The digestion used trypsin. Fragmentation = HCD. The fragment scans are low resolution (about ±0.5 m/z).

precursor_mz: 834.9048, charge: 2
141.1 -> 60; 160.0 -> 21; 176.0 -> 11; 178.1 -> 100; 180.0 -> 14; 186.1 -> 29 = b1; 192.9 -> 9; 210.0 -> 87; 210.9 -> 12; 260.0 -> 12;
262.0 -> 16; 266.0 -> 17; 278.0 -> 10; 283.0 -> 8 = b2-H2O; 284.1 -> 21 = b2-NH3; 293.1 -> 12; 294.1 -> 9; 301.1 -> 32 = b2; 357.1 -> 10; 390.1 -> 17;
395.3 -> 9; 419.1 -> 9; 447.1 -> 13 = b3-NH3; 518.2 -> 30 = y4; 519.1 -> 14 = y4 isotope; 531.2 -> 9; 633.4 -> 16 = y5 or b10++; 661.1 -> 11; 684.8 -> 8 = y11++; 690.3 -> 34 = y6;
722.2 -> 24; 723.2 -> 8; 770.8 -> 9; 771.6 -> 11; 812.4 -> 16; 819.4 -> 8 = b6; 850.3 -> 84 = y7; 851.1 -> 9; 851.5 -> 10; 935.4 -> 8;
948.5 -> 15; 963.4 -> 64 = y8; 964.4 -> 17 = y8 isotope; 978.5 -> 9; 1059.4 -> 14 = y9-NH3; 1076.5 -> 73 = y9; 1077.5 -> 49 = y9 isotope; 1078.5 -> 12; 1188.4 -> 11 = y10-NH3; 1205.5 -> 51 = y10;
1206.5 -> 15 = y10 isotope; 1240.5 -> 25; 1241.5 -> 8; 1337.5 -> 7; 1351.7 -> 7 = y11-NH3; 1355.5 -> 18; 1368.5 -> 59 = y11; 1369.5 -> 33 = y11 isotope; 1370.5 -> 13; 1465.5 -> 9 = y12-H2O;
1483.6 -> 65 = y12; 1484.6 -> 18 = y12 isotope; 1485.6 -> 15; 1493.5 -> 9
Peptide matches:
  (+57.02)-KDYELLC(+57.02)GDNTRK (0.80)
  K(+57.02)DYELLC(+57.02)GDNTRK (0.10)
These differ only in where the modification sits.
Neutral mass: 1667.795 Da